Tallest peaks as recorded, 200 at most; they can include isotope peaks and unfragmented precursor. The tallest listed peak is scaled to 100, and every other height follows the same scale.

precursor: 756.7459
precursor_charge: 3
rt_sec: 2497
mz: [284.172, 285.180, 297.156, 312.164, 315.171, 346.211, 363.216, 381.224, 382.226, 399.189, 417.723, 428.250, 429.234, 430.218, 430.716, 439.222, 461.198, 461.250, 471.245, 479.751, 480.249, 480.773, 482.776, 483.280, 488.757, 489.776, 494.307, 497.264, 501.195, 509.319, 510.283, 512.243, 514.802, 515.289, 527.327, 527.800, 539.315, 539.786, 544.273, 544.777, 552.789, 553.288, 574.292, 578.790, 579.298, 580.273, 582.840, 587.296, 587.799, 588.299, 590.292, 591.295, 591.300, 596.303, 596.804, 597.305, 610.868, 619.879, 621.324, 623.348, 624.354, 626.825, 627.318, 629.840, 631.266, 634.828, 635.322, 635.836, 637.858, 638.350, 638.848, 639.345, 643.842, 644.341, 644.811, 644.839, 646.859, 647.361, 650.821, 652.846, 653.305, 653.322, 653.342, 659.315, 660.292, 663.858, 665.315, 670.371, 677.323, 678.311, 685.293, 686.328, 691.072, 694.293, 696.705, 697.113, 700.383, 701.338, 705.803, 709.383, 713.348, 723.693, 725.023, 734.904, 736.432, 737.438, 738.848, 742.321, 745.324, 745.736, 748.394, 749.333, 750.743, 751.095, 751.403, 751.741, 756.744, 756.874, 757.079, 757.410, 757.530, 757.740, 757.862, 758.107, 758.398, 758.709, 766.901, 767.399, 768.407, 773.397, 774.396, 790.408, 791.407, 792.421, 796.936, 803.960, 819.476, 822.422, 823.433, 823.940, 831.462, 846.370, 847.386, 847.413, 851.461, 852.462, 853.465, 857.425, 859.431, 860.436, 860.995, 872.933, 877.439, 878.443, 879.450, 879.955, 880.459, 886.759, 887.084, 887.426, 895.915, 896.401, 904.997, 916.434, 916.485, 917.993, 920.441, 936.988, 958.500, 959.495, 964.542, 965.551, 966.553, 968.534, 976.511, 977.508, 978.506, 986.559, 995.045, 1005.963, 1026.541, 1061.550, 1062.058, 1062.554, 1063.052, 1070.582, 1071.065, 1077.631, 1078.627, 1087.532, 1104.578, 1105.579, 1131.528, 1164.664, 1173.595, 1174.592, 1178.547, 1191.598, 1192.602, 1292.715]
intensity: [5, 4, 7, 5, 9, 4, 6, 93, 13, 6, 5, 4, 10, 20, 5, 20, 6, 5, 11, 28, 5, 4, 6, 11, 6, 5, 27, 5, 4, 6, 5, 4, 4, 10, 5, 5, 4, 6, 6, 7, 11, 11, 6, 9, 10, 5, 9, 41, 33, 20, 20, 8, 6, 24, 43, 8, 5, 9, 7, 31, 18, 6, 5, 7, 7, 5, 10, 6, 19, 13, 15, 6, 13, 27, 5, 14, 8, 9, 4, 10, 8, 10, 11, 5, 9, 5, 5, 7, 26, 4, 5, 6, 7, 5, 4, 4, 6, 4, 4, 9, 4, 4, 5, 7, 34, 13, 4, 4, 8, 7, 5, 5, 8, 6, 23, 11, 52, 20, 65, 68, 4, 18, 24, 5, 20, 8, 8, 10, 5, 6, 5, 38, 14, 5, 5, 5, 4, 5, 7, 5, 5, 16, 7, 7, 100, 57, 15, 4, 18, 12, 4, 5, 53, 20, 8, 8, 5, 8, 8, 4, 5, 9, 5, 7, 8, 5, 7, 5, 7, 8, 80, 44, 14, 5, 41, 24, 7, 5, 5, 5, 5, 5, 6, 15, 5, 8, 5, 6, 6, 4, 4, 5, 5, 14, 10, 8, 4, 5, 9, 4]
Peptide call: KFNAESLSVQSLLDLEIPHK 0.99
Elemental formula: C102H166N26O32
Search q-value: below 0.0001
Source protein: Thiamine biosynthesis protein ThiS (NU08_3774, A0A444VU71)
Protein positions: 11-30
Observed mass: 2267.216 Da
Fragment ions:
851.46,y7
381.22,y3
964.54,y8
757.41,parent^3 M+2
757.08,parent^3 M+1
852.46,y7 M+1
877.44,b8
756.74,parent^3
965.55,y8 M+1
976.51,b9
587.30,b11-18^2
790.41,b7
736.43,y6
587.80,b11-18^2 M+1
623.35,y5
479.75,b9-18^2
494.31,y4
644.34,b12-17^2
677.32,b6
977.51,b9 M+1
596.30,b11^2
590.29,b5
439.22,b8^2
878.44,b8 M+1
588.30,b11-18^2 M+2
430.22,b8-18^2
758.40,b14-17^2
637.86,y11-18^2
757.74,parent^3 M+3
624.35,y5 M+1
859.43,b8-18
638.85,y11-17^2 M+1
853.47,y7 M+2
1062.55,b19^2 M+2
791.41,b7 M+1
1164.66,y10
966.55,y8 M+2
644.84,b12-17^2 M+1
737.44,y6 M+1
643.84,b12-18^2
382.23,y3 M+1
638.35,y11-17^2
860.44,b8-18 M+1
471.25,int(LDLE)
552.79,b10^2
553.29,b10^2 M+1
653.34,b12^2 M+1
1173.60,b11-18
767.40,b14^2 M+1
652.85,b12^2
429.23,int(SLLD)
709.38,b13^2
582.84,y10^2
660.29,b6-17
647.36,y11^2 M+1
750.74,parent-18^3
1070.58,y19^2
959.50,b9-17
646.86,y11^2
879.45,b8 M+2
591.30,b5 M+1
766.90,b14^2
1174.59,b11-18 M+1
958.50,b9-18
978.51,b9 M+2
544.78,b10-17^2 M+1
823.43,b15^2
482.78,y8^2
591.30,b5 M+1
1062.06,b19^2 M+1
363.22,y3-18
639.35,y11-17^2 M+2
700.38,b13-18^2
544.27,b10-17^2
1077.63,y9
1078.63,y9 M+1
488.76,b9^2
823.94,b15^2 M+1
831.46,y15-17^2
284.17,y2
1061.55,b19^2
430.72,b8-18^2 M+1
659.32,b6-18
480.25,b9-18^2 M+1
417.72,y7-17^2
1105.58,b10 M+1
880.46,b8 M+3
1063.05,b19^2 M+3
461.25,b4
1191.60,b11
1104.58,b10
1292.72,y11
1087.53,b10-17
428.25,int(LSVQ)
539.32,y9^2

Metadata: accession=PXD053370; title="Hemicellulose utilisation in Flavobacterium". The biological material was derived from Flavobacterium sp. F52. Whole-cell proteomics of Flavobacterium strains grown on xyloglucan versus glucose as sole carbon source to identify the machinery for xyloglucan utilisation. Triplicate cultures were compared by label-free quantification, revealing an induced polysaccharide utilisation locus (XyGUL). Recorded for this sample: strain: DSM2064 (UW101); material: whole cells; medium: minimal A medium with xyloglucan. The protein sample was treated with trypsin for digestion. Instrument for these spectra: Orbitrap Fusion.